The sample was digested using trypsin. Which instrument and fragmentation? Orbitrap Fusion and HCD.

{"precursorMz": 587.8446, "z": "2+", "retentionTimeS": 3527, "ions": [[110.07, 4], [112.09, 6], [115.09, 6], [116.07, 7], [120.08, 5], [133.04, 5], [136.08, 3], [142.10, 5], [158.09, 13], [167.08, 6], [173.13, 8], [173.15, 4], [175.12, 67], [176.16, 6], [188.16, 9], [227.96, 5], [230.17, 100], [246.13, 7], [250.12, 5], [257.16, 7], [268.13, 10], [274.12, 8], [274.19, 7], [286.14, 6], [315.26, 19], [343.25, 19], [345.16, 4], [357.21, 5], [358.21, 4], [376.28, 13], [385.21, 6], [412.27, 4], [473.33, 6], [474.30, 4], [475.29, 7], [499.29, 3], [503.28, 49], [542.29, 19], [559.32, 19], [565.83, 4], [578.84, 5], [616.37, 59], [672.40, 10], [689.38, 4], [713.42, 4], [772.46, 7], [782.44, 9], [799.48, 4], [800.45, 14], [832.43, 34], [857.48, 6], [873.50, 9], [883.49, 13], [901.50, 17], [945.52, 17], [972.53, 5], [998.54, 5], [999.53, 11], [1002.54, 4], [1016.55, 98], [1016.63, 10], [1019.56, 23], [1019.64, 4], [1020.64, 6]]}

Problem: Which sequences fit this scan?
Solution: (tmt)-IC(cam)LPSTVR (prob. 99%)

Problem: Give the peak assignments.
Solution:
112.09	immonium R-NH3
133.04	immonium C(cam)
158.09	y1-NH3
175.12	y1
230.17	intact tag
246.13	int C(cam)L-CO
257.16	y2-NH3
268.13	int PST-H2O
274.12	int C(cam)L
274.19	y2
286.14	int PST
315.26	a1
343.25	b1
358.21	y3-NH3
385.21	int PSTV
475.29	a2
503.28	b2
542.29	y5-NH3
559.32	y5
578.84	precursor-H2O++
616.37	b3
672.40	y6
713.42	b4
772.46	a5
782.44	b5-H2O
800.45	b5
832.43	y7
873.50	a6
883.49	b6-H2O
901.50	b6

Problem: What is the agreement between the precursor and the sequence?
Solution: By calculation the m/z is 587.8444, which means an error of +0.3 ppm.

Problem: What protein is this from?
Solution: Vitellogenin receptor Yl (yl, P98163), residues 1256 to 1263 (other genes whose proteins hold it: 1).